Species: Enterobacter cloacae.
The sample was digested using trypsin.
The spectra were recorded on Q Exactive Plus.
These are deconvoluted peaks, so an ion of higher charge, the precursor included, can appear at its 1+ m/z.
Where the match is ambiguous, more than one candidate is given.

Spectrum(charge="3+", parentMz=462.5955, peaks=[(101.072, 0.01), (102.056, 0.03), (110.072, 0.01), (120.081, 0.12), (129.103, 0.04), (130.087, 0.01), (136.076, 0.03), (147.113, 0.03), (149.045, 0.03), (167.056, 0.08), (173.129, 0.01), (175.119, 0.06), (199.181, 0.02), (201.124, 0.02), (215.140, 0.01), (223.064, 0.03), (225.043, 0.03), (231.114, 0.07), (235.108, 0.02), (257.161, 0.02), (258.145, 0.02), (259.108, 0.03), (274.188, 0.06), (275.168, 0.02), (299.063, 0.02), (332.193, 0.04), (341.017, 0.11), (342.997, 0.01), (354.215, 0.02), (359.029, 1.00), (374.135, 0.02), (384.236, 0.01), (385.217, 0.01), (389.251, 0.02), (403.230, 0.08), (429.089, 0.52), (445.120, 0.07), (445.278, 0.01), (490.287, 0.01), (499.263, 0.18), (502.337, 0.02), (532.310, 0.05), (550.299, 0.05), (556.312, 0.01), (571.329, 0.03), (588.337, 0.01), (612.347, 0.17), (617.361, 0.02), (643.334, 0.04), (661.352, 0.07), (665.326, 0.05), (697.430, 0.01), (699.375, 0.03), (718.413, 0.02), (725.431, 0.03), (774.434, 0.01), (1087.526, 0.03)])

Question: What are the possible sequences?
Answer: RNLDLLESLGQK
Match probability: 99%

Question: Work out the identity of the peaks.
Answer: {"101.072": "imm Q", "102.056": "imm E", "129.103": "y1-H2O", "130.087": "y1-NH3", "147.113": "y1", "257.161": "y2-H2O", "258.145": "y2-NH3", "332.193": "y3", "354.215": "b6-H2O^2", "384.236": "b3", "445.278": "y4", "499.263": "b4", "532.310": "y5", "556.312": "b10^2", "612.347": "b5", "661.352": "y6", "725.431": "b6", "774.434": "y7"}

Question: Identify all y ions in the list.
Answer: y1, y3, y4, y5, y6 and y7.